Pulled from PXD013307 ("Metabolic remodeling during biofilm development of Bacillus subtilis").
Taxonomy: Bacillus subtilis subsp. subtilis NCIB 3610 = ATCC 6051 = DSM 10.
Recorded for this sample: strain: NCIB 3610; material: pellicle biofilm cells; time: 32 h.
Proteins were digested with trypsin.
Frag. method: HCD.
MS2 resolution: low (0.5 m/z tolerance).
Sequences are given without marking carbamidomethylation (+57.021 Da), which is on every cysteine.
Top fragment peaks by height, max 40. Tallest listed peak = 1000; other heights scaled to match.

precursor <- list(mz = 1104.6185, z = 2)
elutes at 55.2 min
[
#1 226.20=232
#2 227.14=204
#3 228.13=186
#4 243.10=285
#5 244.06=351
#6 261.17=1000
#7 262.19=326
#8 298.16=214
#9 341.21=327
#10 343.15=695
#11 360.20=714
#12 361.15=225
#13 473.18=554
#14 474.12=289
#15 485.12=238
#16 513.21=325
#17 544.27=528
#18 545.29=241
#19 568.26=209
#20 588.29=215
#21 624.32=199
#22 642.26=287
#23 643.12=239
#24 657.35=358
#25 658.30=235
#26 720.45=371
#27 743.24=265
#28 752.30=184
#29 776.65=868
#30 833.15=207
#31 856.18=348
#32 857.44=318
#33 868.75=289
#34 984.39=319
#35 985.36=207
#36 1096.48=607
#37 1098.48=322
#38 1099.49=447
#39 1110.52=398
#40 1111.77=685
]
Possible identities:
#1 KVDGLETIQNPENILALVNK (99%)
Mods: none | Chemical formula: C97H166N26O32 | Monoisotopic mass: 2207.2161 Da | Explained intensity: 57% | Taxon: Bacillus subtilis
Ions assigned:
* 228.13 = b_2+
* 243.10 = y_2-H2O+
* 244.06 = y_2-NH3+
* 261.17 = y_2+
* 343.15 = b_3+
* 360.20 = y_3+
* 361.15 = y_3+ isotope
* 473.18 = y_4+
* 513.21 = b_5+
* 544.27 = y_5+
* 545.29 = y_5+ isotope
* 624.32 = b_6-H2O+
* 642.26 = b_6+
* 657.35 = y_6+
* 743.24 = b_7+
* 833.15 = b_15++
* 984.39 = b_9+
* 985.36 = b_9+ isotope
* 1096.48 = precursor-NH3++
* 1098.48 = b_10+
* 1110.52 = y_10+